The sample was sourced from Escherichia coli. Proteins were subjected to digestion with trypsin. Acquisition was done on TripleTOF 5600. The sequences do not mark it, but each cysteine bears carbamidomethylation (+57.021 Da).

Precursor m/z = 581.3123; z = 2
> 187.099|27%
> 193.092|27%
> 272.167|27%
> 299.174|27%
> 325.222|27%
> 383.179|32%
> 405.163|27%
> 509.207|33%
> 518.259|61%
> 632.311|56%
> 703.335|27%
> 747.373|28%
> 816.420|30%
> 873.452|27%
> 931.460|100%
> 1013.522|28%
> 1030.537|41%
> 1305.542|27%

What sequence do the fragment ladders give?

The uncharged mass of the precursor at m/z 581.3123 (2+) is 1160.610 Da.

Series: b; read from: N-terminus; start: a proton (1.007):
b ion 518.259: +517.252 = a gap of unknown composition
b ion 632.311: +114.052 = N
b ion 703.335: +71.024 = A
b ion 816.420: +113.085 = L/I
b ion 931.460: +115.040 = D
b ion 1030.537: +99.077 = V
Last b ion to whole peptide (MH+, less water): 113.07 = L/I

These steps get as far as <517.252>NALDVL, leaving the gaps open. Any L could be I.

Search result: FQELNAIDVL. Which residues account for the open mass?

- FQEL: calculated 517.254, observed 517.252
Total: 1160.608 Da calculated, 1160.610 Da from the precursor.

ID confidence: secure
Ions assigned:
299.174  internal-LNA
518.259  b4+
632.311  b5+
703.335  b6+
816.420  b7+
931.460  b8+
1030.537  b9+